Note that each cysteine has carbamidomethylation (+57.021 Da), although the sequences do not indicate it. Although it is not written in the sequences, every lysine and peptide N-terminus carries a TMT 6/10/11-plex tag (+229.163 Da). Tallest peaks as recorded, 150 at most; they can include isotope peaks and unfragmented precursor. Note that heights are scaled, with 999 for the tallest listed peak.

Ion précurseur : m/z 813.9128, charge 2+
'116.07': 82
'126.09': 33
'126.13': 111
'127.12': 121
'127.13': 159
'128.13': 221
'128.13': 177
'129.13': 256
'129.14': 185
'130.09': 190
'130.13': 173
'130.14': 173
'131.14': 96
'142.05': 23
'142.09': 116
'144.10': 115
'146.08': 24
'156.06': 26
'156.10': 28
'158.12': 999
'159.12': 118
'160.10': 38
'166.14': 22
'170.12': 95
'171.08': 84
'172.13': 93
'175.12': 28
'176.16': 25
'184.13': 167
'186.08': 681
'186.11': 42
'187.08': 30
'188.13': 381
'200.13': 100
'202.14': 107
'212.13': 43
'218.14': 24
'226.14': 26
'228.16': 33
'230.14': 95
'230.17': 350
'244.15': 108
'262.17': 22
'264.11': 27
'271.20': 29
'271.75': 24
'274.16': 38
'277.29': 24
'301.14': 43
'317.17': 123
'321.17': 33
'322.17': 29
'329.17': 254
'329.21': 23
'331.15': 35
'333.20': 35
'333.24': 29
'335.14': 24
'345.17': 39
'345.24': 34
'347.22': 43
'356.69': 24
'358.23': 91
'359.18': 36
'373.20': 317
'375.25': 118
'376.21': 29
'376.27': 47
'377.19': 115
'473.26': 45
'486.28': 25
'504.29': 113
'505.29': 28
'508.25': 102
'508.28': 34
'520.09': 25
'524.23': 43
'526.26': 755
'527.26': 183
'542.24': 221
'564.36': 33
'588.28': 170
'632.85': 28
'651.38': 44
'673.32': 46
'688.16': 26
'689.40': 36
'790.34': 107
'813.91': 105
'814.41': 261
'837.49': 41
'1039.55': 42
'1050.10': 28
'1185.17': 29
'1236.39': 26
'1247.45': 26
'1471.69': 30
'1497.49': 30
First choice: QDDSDSVSSTK (90%)
PTMs: only the fixed ones; Stretches of unproven order: S4-D5, S6-V7, S9-T10
Ions assigned:
reporter 126.13
reporter 127.12
reporter 127.13
reporter 128.13
reporter 128.13
reporter 129.13
reporter 129.14
reporter 130.13
reporter 130.14
reporter 131.14
intact tag 230.17
b1 358.23
y1 376.27
b2 473.26
y3 564.36
b3 588.28
y4 651.38
b5 790.34
p++ 813.91
y6 837.49
y8 1039.55

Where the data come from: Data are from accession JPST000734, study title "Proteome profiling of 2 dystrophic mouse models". Sample: Mus musculus. Conditions of this sample: strain: C57BL/6 background; material: tibialis anterior muscle; health: mixed: healthy and Duchenne muscular dystrophy models; time: 16 weeks of age; multiplexed genotypes: wild type, mdx, mdx52 (3 mice each); fraction: IEF fraction 07. Proteolytic enzyme: trypsin. Instrument used: Q Exactive. Fragmentation used: HCD.